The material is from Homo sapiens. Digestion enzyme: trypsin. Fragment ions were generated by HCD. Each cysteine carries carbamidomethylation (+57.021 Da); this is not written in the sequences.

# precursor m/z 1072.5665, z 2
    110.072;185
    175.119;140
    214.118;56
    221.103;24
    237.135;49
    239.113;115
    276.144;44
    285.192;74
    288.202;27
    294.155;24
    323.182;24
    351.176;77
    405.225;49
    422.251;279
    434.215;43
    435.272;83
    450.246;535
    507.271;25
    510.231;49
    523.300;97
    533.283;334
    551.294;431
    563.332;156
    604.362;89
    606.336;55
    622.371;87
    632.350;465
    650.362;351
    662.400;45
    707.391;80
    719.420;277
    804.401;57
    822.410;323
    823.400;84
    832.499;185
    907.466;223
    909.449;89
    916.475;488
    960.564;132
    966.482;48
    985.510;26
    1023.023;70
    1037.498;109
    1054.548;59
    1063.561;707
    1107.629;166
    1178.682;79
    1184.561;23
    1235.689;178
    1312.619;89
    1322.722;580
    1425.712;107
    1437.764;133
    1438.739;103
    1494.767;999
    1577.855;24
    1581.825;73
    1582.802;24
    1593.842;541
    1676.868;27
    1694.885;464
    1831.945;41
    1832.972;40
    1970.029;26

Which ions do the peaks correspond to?
175.12 -> y(1) | 288.20 -> y(2) | 435.27 -> y(3) | 563.33 -> y(4) | 662.40 -> y(5) | 719.42 -> y(6) | 832.50 -> y(7) | 960.56 -> y(8) | 1107.63 -> y(9) | 1235.69 -> y(11) | 1322.72 -> y(12) | 1437.76 -> y(13) | 1494.77 -> y(14) | 1593.84 -> y(15) | 1694.89 -> y(16) | 1831.95 -> y(17) | 916.48 -> y(17)(2+) | 1023.02 -> y(20)(2+) | 214.12 -> b(3) | 450.25 -> b(5) | 551.29 -> b(6) | 650.36 -> b(7) | 707.39 -> b(8) | 822.41 -> b(9) | 909.45 -> b(10) | 1037.50 -> b(12) | 1184.56 -> b(13) | 1312.62 -> b(14) | 1425.71 -> b(15) | 1970.03 -> b(20) | 985.51 -> b(20)(2+) | 1676.87 -> y(16)-H2O | 907.47 -> y(17)-H2O(2+) | 533.28 -> b(6)-H2O | 632.35 -> b(7)-H2O | 804.40 -> b(9)-H2O | 422.25 -> a(5) | 523.30 -> a(6) | 622.37 -> a(7) | 1063.56 -> p-H2O(2+) | 221.10 -> internal HT-H2O | 237.14 -> internal VH | 239.11 -> internal HT | 294.16 -> internal GVH | 351.18 -> internal GGVH | 110.07 -> Imm-H

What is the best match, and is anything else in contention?
VGGVHTVGDSGAFQLGVQFLR
Chance of being right: 0.99
Next best: -

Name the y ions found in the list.
y1, y2, y3, y4, y5, y6, y7, y8, y9, y11, y12, y13, y14, y15, y16, y17 and y20.

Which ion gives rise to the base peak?
The identity of the m/z 1494.767 peak is y(14): the last 14 residues (GDSGAFQLGVQFLR), charge 1+.